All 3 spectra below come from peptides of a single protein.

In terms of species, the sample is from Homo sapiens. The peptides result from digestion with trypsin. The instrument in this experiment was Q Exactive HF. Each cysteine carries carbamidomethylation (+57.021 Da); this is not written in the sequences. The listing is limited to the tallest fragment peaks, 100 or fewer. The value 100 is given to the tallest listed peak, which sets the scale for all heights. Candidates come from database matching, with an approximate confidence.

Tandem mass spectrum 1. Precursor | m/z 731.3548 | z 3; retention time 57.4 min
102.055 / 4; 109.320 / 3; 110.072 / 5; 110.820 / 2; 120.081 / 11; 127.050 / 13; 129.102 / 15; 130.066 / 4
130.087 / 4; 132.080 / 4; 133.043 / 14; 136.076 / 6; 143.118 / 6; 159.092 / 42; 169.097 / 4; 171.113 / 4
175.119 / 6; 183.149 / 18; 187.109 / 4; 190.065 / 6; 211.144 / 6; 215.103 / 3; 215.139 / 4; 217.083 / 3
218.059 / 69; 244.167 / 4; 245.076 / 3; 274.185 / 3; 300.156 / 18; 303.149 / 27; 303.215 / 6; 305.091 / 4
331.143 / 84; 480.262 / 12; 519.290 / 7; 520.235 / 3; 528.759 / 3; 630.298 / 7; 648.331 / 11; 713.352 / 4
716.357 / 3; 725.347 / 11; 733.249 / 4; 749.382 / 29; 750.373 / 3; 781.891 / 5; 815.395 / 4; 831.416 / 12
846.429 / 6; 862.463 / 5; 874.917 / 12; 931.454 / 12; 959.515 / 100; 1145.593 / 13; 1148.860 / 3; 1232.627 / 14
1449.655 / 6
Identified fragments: 303.215: y2; 519.290: y4; 648.331: y5; 749.382: y6; 862.463: y7; 959.515: y8; 480.262: y8++; 1145.593: y9; 1232.627: y10; 725.347: y12++; 781.891: y13++; 874.917: y15++; 931.454: y16++; 218.059: b2; 331.143: b3; 630.298: b6; 129.102: y1-H2O; 130.087: y1-NH3; 133.043: a1; 190.065: a2; 303.149: a3; 143.118: internal-GI-CO; 171.113: internal-GI; 183.149: internal-PL-CO; 211.144: internal-PL; 215.139: internal-LT; 217.083: internal-ES; 300.156: internal-IGE; 305.091: internal-GCS; 102.055: immonium E; 159.092: immonium W
Proposed sequence: CGIIGEIGCSWPLTESERK
Conf.: 0.99
Runners-up: none in contention

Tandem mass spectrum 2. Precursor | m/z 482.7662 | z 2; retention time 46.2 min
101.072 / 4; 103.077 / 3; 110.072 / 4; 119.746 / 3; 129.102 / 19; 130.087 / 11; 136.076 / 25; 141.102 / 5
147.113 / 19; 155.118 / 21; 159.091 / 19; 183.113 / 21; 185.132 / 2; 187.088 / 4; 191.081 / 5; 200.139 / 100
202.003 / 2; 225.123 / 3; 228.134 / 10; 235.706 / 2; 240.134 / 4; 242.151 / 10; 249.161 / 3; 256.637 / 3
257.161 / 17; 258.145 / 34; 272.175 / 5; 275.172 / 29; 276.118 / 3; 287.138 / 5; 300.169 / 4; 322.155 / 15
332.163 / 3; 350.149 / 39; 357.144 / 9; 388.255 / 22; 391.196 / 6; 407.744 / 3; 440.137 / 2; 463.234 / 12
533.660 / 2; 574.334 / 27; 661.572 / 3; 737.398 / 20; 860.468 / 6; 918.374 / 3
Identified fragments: 147.113: y1; 275.172: y2; 388.255: y3; 574.334: y4; 737.398: y5; 228.134: b2; 391.196: b3; 129.102: y1-H2O; 130.087: y1-NH3; 257.161: y2-H2O; 258.145: y2-NH3; 200.139: a2; 242.151: internal-IQ; 272.175: internal-WI-CO; 300.169: internal-WI; 322.155: internal-YW-CO; 350.149: internal-YW; 463.234: internal-LYW; 101.072: immonium Q; 136.076: immonium Y; 159.091: immonium W
Proposed sequence: NLYWIQK
Conf.: 0.99
Runners-up: none in contention

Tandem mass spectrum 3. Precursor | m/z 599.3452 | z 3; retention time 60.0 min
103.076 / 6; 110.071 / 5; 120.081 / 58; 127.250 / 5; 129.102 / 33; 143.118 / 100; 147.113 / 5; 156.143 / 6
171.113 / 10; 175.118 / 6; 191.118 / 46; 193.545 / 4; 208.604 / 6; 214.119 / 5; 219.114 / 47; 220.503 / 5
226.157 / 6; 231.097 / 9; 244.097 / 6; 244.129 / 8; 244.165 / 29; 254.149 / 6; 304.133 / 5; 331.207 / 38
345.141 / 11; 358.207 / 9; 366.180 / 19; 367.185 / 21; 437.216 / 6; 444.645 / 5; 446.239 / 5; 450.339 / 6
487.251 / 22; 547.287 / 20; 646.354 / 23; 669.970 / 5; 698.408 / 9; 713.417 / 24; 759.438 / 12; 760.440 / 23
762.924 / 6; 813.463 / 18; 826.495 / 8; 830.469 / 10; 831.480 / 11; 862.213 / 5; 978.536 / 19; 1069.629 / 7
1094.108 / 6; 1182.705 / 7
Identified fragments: 147.113: y1; 244.165: y2; 358.207: y3; 487.251: y4; 244.129: y4++; 713.417: y6; 826.495: y7; 1069.629: y9; 1182.705: y10; 698.408: y12++; 762.924: y13++; 813.463: y14++; 171.113: b2; 129.102: y1-H2O; 254.149: b3-H2O; 143.118: a2; 345.141: internal-TEN
Proposed sequence: GITENVLDKILIENPK
Conf.: 0.99
Runners-up: none in contention

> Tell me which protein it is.
N-acetyltaurine hydrolase (PTER, Q96BW5).

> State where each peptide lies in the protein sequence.
NLYWIQK (56-62), CGIIGEIGCSWPLTESERK (164-182), GITENVLDKILIENPK (328-343).

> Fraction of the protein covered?
42 of the 349 residues, or 12%.